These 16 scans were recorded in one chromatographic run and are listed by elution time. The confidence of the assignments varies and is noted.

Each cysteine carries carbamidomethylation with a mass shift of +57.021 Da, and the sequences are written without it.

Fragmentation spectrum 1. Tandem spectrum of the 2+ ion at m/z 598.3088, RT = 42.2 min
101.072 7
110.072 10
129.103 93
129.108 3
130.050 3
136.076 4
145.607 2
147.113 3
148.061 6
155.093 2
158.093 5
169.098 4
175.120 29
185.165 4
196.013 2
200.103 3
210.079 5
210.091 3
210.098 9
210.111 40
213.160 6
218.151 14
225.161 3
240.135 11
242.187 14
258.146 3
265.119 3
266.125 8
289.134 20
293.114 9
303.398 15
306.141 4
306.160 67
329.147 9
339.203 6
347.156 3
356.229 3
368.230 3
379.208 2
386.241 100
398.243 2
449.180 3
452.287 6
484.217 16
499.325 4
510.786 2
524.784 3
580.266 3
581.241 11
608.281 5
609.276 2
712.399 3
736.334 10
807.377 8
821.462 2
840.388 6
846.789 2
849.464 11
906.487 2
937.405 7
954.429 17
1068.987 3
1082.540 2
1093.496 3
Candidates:
#1 LKNDQIHQAE (confidence 0.99)
Modifications: none
Formula: C50H82N16O18
Error: +3.1 ppm
Fragment annotation: {"101.072": "imm(Q)", "110.072": "imm(H)", "130.050": "y1-H2O", "148.061": "y1", "225.161": "b2-NH3", "242.187": "b2", "329.147": "y3-H2O", "339.203": "b3-NH3", "347.156": "y3", "356.229": "b3", "484.217": "y4", "524.784": "b9²⁺", "580.266": "y5-NH3", "712.399": "b6", "821.462": "a7", "840.388": "y7", "849.464": "b7", "937.405": "y8-NH3", "954.429": "y8", "1082.540": "y9"}

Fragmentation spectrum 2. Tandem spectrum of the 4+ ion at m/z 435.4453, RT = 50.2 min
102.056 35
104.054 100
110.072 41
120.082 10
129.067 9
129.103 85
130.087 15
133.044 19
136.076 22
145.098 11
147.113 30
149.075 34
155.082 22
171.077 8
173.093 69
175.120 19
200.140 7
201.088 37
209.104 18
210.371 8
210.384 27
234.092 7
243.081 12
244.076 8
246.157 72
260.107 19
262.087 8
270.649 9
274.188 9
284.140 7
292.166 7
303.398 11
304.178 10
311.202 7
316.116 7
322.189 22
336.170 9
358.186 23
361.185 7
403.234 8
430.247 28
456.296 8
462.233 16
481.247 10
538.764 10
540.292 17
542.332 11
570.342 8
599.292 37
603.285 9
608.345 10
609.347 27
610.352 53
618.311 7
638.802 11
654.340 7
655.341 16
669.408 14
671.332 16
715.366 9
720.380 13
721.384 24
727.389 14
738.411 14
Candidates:
#1 AECTAEDAYKHTDAR at M+1 (confidence 0.99)
Modifications: only the fixed ones
Formula: C70H108N22O28S
Protein match: Malic enzyme (Men-b, E1JIZ4)
Fragment annotation: {"102.056": "imm(E)", "110.072": "imm(H)", "133.044": "imm(C(cam))", "136.076": "imm(Y)", "173.093": "a2", "175.120": "y1", "201.088": "b2", "246.157": "y2", "316.116": "int. AED", "361.185": "y3", "462.233": "y4", "481.247": "y8²⁺", "538.764": "y9²⁺", "599.292": "y5", "603.285": "y10²⁺", "638.802": "y11²⁺", "727.389": "y6"}

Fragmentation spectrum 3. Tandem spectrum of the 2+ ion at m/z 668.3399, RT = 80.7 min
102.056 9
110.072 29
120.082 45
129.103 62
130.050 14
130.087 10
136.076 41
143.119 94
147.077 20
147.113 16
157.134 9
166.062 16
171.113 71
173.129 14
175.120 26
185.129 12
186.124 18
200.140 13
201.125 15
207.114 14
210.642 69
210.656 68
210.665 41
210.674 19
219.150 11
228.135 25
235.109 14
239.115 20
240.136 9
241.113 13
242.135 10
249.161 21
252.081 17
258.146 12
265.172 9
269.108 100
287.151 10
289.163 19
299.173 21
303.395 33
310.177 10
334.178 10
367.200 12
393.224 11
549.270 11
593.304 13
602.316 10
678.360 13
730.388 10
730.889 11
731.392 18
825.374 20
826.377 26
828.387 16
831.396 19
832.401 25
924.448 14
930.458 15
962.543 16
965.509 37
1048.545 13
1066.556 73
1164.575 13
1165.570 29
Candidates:
#1 MHTSSLFLENR at M+1 (confidence 0.90)
Modifications: none
Formula: C57H91N17O18S
Protein match: GH08677p (nmd, Q9VL02)
Fragment annotation: {"102.056": "imm(E)", "110.072": "imm(H)", "120.082": "imm(F)", "175.120": "y1", "241.113": "a2", "269.108": "b2", "289.163": "y2", "593.304": "y10-H2O²⁺", "602.316": "y10²⁺", "678.360": "y5", "965.509": "y8", "1048.545": "y9-H2O", "1066.556": "y9"}

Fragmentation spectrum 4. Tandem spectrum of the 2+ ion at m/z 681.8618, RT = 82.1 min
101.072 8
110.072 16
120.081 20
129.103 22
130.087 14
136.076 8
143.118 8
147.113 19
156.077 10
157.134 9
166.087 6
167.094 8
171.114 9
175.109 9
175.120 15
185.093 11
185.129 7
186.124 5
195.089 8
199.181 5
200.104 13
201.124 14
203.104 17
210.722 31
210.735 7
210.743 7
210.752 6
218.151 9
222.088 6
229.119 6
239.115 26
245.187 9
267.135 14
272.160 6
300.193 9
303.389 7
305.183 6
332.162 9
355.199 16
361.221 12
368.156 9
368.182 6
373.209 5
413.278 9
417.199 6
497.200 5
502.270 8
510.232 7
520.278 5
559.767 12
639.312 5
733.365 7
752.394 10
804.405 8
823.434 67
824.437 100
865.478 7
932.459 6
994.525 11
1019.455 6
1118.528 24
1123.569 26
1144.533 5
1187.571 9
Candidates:
#1 VPQAHAEAQADLL (confidence 0.45)
Fragment annotation: {"101.072": "imm(Q)", "110.072": "imm(H)", "245.187": "y2", "559.767": "b11²⁺", "733.365": "b7", "804.405": "b8", "932.459": "b9", "1118.528": "b11"}

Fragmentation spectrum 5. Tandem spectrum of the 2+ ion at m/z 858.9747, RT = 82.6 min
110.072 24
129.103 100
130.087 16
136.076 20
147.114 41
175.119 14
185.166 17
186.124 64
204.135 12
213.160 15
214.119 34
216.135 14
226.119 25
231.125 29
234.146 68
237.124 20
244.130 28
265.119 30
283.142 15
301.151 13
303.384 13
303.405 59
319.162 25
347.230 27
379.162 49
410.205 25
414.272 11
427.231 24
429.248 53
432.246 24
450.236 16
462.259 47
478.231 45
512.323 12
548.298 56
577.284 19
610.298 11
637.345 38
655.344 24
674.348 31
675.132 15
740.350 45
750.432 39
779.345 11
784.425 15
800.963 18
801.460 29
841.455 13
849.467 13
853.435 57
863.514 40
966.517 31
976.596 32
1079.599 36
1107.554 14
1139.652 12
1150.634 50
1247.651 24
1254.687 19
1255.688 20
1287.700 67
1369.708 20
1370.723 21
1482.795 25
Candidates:
#1 DKGKHALIIYDDLSK at M+1 (confidence 0.99)
Modifications: none
Formula: C77H126N20O24
Protein match: ATP synthase subunit alpha, mitochondrial (blw, P35381)
Fragment annotation: {"110.072": "imm(H)", "129.103": "y1-H2O", "130.087": "y1-NH3", "136.076": "imm(Y)", "147.114": "y1", "186.124": "int. KG", "216.135": "a2", "226.119": "b2-H2O", "234.146": "y2", "244.130": "b2", "283.142": "b3-H2O", "301.151": "b3", "347.230": "y3", "429.248": "b4", "462.259": "y4", "548.298": "b5-H2O", "577.284": "y5", "637.345": "b6", "740.350": "y6", "750.432": "b7", "800.963": "y14²⁺", "801.460": "y14²⁺ iso1", "849.467": "prec-H2O²⁺", "853.435": "y7", "863.514": "b8", "966.517": "y8", "976.596": "b9", "1079.599": "y9", "1139.652": "b10", "1150.634": "y10", "1254.687": "b11", "1255.688": "b11 iso1", "1287.700": "y11", "1369.708": "b12", "1482.795": "b13"}

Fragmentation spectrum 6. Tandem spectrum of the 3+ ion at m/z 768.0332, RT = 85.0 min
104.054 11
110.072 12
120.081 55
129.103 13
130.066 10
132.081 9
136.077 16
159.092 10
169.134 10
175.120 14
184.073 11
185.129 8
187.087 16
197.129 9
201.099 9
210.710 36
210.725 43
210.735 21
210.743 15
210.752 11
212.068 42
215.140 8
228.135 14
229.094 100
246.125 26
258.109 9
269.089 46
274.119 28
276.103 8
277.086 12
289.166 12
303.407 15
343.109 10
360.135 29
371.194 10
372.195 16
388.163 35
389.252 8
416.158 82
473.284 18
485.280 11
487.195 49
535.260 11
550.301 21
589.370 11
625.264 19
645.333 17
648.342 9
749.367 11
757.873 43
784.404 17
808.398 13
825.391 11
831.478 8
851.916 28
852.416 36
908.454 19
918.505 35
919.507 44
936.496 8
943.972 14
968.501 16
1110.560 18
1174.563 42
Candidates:
#1 N(-17.03)NGFAISTPSHEQYKGDGIAGR (confidence 0.30)
#2 NN(-17.03)GFAISTPSHEQYKGDGIAGR (confidence 0.30)
Fragment annotation, taking the likeliest candidate: {"110.072": "imm(H)", "120.081": "imm(F)", "136.077": "imm(Y)", "175.120": "y1", "184.073": "a2", "212.068": "b2", "269.089": "b3", "388.163": "a4", "416.158": "b4", "473.284": "y5", "487.195": "b5", "645.333": "y7", "749.367": "y14-NH3²⁺", "757.873": "y14²⁺", "808.398": "y15²⁺", "851.916": "y16²⁺", "852.416": "y16²⁺ iso1", "908.454": "y17²⁺", "936.496": "y9", "943.972": "y18²⁺"}

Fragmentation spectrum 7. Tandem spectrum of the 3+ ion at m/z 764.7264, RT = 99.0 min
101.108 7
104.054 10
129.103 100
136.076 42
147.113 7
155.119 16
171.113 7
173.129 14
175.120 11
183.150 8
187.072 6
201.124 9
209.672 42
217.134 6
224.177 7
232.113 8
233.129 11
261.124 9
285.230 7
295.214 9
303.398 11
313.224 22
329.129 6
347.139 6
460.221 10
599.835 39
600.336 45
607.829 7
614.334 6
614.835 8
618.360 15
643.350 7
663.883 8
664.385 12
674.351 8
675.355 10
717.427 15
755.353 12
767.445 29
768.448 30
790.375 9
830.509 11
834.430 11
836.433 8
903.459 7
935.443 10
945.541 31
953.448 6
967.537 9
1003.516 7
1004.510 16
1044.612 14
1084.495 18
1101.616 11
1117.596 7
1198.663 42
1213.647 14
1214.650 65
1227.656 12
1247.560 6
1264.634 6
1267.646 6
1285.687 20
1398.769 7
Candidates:
#1 CSVIHGTPTMYVDLVNTQKK at M+1 (confidence 0.99)
Modifications: only the fixed ones
Formula: C99H163N27O31S2
Protein match: Medium-chain acyl-CoA ligase ACSF2, mitochondrial (Acsf2, Q9VMR6)
Fragment annotation: {"101.108": "imm(K)", "104.054": "imm(M)", "129.103": "y1-H2O", "136.076": "imm(Y)", "147.113": "y1", "329.129": "b3-H2O", "347.139": "b3", "460.221": "b4", "618.360": "y5", "717.427": "y6", "755.353": "b7", "830.509": "y7", "935.443": "b9-H2O", "945.541": "y8", "953.448": "b9", "1044.612": "y9", "1084.495": "b10", "1247.560": "b11"}

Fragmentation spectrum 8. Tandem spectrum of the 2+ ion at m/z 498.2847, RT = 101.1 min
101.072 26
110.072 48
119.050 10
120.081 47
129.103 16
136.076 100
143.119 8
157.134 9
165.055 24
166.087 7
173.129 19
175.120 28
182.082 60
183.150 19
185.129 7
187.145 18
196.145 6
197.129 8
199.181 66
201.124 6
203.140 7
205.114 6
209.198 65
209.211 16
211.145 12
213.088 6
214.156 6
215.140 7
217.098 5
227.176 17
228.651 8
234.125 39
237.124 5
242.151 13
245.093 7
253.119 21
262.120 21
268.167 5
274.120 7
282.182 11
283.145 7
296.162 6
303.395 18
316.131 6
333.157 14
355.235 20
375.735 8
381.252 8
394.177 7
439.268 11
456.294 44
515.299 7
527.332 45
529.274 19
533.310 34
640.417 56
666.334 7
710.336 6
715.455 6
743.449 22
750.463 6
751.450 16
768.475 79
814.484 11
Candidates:
#1 KTFGVPIAY (confidence 0.50)
Fragment annotation: {"120.081": "imm(F)", "136.076": "imm(Y)", "182.082": "y1", "253.119": "y2", "282.182": "int. PIA", "381.252": "int. VPIA", "515.299": "b5-H2O", "533.310": "b5", "715.455": "a7", "743.449": "b7", "814.484": "b8"}

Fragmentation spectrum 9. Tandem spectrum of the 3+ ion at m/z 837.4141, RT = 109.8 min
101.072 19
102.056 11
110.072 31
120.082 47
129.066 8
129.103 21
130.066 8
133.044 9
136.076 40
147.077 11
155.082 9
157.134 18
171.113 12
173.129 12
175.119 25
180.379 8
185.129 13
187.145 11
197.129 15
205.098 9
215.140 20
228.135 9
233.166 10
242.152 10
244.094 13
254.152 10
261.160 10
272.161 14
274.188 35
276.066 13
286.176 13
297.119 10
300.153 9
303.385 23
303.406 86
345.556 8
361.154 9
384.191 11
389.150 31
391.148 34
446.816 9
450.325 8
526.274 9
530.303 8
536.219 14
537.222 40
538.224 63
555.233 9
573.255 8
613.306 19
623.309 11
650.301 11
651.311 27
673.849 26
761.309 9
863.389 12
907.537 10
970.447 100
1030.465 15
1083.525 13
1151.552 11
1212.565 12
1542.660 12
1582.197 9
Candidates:
#1 ALSLNEQIVSNEELPMESHDVR (confidence 0.90)
Modifications: none
Formula: C105H172N30O39S
Error: +3.4 ppm
Fragment annotation: {"101.072": "imm(Q)", "102.056": "imm(E)", "110.072": "imm(H)", "157.134": "a2", "175.119": "y1", "185.129": "b2", "254.152": "b3-H2O", "272.161": "b3", "274.188": "y2", "526.274": "y4", "613.306": "y5", "970.447": "y8", "1083.525": "y9", "1212.565": "y10"}

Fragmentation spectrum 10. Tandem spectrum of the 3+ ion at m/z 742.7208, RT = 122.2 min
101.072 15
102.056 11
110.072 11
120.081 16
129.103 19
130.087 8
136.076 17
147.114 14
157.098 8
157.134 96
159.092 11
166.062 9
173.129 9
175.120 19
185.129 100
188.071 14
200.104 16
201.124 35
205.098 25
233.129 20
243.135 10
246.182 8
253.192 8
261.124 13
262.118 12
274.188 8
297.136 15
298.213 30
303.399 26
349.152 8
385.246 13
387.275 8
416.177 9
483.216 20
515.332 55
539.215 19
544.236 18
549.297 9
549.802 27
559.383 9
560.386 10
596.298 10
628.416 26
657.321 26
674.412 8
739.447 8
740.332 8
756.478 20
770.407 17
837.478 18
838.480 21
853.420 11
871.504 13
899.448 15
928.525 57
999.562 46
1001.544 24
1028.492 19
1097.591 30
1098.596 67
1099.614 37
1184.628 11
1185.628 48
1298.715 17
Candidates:
#1 MFHQILEEAQAGDQLGALVR (confidence 0.99)
Modifications: none
Formula: C97H156N28O30S
Error: +6.4 ppm
Fragment annotation: {"101.072": "imm(Q)", "102.056": "imm(E)", "110.072": "imm(H)", "120.081": "imm(F)", "175.120": "y1", "274.188": "y2", "387.275": "y3", "416.177": "b3", "515.332": "y5", "544.236": "b4", "628.416": "y6", "657.321": "b5", "739.447": "y7-NH3", "756.478": "y7", "770.407": "b6", "871.504": "y8", "899.448": "b7", "928.525": "y9", "999.562": "y10", "1028.492": "b8"}

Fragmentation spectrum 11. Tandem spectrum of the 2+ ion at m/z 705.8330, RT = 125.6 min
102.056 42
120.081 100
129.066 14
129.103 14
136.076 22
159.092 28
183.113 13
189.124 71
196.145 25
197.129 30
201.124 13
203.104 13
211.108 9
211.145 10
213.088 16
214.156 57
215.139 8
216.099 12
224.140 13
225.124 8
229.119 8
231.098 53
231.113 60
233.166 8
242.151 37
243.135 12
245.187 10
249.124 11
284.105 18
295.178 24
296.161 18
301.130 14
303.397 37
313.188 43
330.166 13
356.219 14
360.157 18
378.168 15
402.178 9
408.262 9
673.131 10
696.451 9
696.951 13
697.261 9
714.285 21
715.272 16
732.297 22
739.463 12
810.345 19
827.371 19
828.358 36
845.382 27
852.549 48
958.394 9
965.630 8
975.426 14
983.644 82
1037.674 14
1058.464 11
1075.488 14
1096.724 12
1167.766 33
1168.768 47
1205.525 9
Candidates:
#1 WNTDNTLFTEVA (confidence 0.90)
Modifications: none
Formula: C63H91N15O22
Error: +3.6 ppm
Protein match: Voltage-dependent anion-selective channel (porin, Q94920)
Fragment annotation: {"102.056": "imm(E)", "120.081": "imm(F)", "159.092": "imm(W)", "189.124": "y2", "284.105": "b2-NH3", "301.130": "b2", "330.166": "int. TEV", "360.157": "int. FTE-H2O", "378.168": "int. FTE", "402.178": "b3", "714.285": "b6-H2O", "715.272": "b6-NH3", "732.297": "b6", "827.371": "b7-H2O", "828.358": "b7-NH3", "845.382": "b7", "975.426": "b8-NH3", "1075.488": "b9-H2O", "1205.525": "b10-NH3"}

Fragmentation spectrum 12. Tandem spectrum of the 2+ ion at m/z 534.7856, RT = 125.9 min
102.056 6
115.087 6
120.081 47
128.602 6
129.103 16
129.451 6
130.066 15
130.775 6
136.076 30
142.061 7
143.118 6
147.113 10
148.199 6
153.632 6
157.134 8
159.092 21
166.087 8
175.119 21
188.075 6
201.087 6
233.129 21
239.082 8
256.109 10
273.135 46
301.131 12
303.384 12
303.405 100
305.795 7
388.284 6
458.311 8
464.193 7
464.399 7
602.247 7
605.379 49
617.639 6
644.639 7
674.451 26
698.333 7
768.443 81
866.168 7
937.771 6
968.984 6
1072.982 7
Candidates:
#1 NWYFVLAR (confidence 0.95)
Modifications: none
Formula: C53H73N13O11
Error: +1.3 ppm
Protein match: Medium-chain specific acyl-CoA dehydrogenase, mitochondrial (Mcad, Q9VSA3)
Fragment annotation: {"120.081": "imm(F)", "136.076": "imm(Y)", "159.092": "imm(W)", "175.119": "y1", "273.135": "a2", "301.131": "b2", "458.311": "y4", "464.193": "b3", "605.379": "y5", "768.443": "y6"}

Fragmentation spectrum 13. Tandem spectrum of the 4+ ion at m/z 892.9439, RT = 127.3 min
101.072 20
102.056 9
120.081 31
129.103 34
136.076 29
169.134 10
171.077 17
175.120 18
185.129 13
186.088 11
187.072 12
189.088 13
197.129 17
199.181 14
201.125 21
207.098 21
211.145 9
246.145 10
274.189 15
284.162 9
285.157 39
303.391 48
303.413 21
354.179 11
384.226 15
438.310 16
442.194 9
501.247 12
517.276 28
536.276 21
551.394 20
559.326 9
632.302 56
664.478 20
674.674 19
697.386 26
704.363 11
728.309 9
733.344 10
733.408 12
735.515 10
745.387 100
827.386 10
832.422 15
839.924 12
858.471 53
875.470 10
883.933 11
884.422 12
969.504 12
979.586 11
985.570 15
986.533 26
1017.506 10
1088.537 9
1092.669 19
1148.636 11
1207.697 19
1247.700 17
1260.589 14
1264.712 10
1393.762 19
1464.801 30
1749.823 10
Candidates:
#1 VGQVSFDVGQAGDPVFSKPYSEDTAQLIDNEVR at M+1 (confidence 0.90)
Modifications: none
Formula: C156H239N41O55
Protein match: AFG3 like matrix AAA peptidase subunit 2, isoform A (Afg3l2, Q8T4G5)
Fragment annotation: {"101.072": "imm(Q)", "102.056": "imm(E)", "120.081": "imm(F)", "129.103": "a2", "136.076": "imm(Y)", "169.134": "int. PV-CO", "175.120": "y1", "186.088": "int. GQ", "197.129": "int. PV", "274.189": "y2", "285.157": "b3", "384.226": "b4", "517.276": "y4", "559.326": "int. PVFSK", "632.302": "y5", "745.387": "y6", "832.422": "b8", "858.471": "y7", "969.504": "y8-NH3", "986.533": "y8", "1017.506": "b10", "1088.537": "b11", "1260.589": "b13", "1749.823": "y15"}

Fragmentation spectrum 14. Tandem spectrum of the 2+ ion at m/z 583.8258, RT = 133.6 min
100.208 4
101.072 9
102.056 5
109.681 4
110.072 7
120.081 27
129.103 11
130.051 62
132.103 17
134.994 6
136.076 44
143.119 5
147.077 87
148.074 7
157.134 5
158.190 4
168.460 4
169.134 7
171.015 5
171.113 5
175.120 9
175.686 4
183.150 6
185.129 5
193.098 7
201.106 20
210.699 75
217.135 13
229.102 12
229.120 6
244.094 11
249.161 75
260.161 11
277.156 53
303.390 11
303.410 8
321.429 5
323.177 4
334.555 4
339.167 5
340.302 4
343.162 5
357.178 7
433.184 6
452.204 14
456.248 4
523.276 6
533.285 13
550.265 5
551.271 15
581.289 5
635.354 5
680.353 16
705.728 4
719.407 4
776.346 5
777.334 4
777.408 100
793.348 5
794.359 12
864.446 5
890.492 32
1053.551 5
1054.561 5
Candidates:
#1 IYLPFGFGPR (confidence 0.99)
Modifications: none
Formula: C59H83N13O12
Error: +7.4 ppm
Protein match: Probable cytochrome P450 12c1, mitochondrial (Cyp12c1, Q9VVR9)
Fragment annotation: {"120.081": "imm(F)", "136.076": "imm(Y)", "175.120": "y1", "249.161": "a2", "277.156": "b2", "533.285": "y5", "680.353": "y6", "777.408": "y7", "890.492": "y8", "1053.551": "y9", "1054.561": "y9 iso1"}

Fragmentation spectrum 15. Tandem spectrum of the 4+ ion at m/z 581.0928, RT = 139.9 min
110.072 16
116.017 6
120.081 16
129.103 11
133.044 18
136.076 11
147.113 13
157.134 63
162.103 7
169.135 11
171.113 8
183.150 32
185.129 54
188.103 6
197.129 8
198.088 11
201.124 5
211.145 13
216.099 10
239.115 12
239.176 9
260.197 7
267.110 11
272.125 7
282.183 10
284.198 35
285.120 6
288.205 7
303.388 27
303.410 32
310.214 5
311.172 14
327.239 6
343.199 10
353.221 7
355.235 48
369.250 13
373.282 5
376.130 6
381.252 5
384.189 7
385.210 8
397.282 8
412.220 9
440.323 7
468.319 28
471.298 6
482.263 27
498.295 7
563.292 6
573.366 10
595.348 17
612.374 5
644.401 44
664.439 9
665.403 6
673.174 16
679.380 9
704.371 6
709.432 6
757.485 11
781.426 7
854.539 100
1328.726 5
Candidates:
#1 ALVAIITNPVNTCVPIAAEILK at M+1 (confidence 0.98)
Modifications: only the fixed ones
Formula: C105H182N26O30S
Protein match: Malate dehydrogenase, mitochondrial (Mdh2, Q9VEB1)
Fragment annotation: {"129.103": "y1-H2O", "133.044": "imm(C(cam))", "147.113": "y1", "157.134": "a2", "169.135": "int. PV-CO", "171.113": "int. VA", "183.150": "int. PI-CO", "185.129": "b2", "188.103": "int. TN-CO", "197.129": "int. PV", "198.088": "int. TN-H2O", "211.145": "int. PI", "216.099": "int. TN", "260.197": "y2", "272.125": "int. AAE", "282.183": "int. PIA", "284.198": "b3", "310.214": "int. VPI", "311.172": "int. NPV", "327.239": "a4", "353.221": "int. PIAA", "355.235": "b4", "373.282": "y3", "376.130": "int. NTC", "381.252": "int. VPIA", "385.210": "int. IAAE", "397.282": "int. LVAI", "412.220": "int. TNPV", "440.323": "a5", "468.319": "b5", "482.263": "int. PIAAE", "573.366": "y5", "595.348": "int. PIAAEI", "644.401": "y6", "664.439": "b7-H2O", "757.485": "y7", "854.539": "y8", "1328.726": "y12"}

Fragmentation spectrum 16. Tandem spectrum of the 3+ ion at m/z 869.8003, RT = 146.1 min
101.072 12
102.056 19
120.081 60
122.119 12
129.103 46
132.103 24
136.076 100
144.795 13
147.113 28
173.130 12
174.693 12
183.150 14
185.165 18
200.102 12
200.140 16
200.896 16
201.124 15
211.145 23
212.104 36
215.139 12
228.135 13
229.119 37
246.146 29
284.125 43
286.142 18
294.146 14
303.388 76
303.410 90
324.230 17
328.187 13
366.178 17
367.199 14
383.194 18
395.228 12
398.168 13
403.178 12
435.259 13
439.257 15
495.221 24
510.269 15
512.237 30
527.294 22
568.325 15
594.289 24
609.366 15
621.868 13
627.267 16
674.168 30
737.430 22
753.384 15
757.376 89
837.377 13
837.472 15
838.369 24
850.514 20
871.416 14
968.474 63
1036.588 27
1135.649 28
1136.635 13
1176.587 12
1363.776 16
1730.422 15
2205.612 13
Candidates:
#1 NKGVQPLLDAVLDYLPNPGEVENL (confidence 0.90)
Modifications: none
Formula: C117H187N29O38
Error: +7.6 ppm
Protein match: Elongation factor G, mitochondrial (mEFG1, Q9VM33)
Fragment annotation: {"101.072": "imm(Q)", "102.056": "imm(E)", "132.103": "y1", "136.076": "imm(Y)", "228.135": "y2-H2O", "229.119": "y2-NH3", "246.146": "y2", "284.125": "int. PGE", "286.142": "int. DAV", "324.230": "int. PLL", "328.187": "int. VLD", "366.178": "int. PNPG", "383.194": "int. PGEV", "398.168": "int. NPGE", "439.257": "int. PLLD", "495.221": "int. PNPGE", "510.269": "b5-NH3", "512.237": "int. PGEVE", "527.294": "b5", "568.325": "b11²⁺", "594.289": "int. PNPGEV", "609.366": "int. PLLDAV", "737.430": "b7", "757.376": "y7", "850.514": "b8", "871.416": "y8", "968.474": "y9", "1036.588": "b10", "1135.649": "b11", "1363.776": "b13"}

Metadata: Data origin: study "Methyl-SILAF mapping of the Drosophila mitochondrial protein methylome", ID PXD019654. Sample origin: Drosophila melanogaster. Protease used: trypsin. The data were collected using HCD fragmentation.